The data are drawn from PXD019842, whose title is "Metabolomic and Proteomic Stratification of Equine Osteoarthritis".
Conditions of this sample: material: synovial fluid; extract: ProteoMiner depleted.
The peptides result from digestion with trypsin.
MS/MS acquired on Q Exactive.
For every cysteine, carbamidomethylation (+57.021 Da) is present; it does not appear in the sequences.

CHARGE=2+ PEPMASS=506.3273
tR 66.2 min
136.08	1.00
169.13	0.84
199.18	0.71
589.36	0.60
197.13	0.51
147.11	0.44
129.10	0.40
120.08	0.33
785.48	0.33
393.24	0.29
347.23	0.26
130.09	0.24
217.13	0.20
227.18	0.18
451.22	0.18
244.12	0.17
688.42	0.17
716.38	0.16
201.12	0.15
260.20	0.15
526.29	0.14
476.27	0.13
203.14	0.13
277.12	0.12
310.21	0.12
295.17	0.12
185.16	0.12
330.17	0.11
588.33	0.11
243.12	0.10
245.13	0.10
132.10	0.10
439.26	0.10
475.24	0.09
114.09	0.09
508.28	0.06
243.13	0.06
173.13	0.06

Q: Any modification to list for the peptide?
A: No, there is none to report.

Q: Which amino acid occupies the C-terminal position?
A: K, that is, lysine.

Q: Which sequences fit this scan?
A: LLPVLESLK
Confidence: secure, 99%

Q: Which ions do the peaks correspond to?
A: 147.11 y(1) | 260.20 y(2) | 347.23 y(3) | 476.27 y(4) | 589.36 y(5) | 688.42 y(6) | 785.48 y(7) | 393.24 y(7)^2 | 227.18 b(2) | 129.10 y(1)-H2O | 130.09 y(1)-NH3 | 199.18 a(2) | 310.21 int LPV | 330.17 int LES | 439.26 int PVLE | 526.29 int PVLES

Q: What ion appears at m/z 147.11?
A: At m/z 147.11: y(1), corresponding to the last residue (K), charge 1+.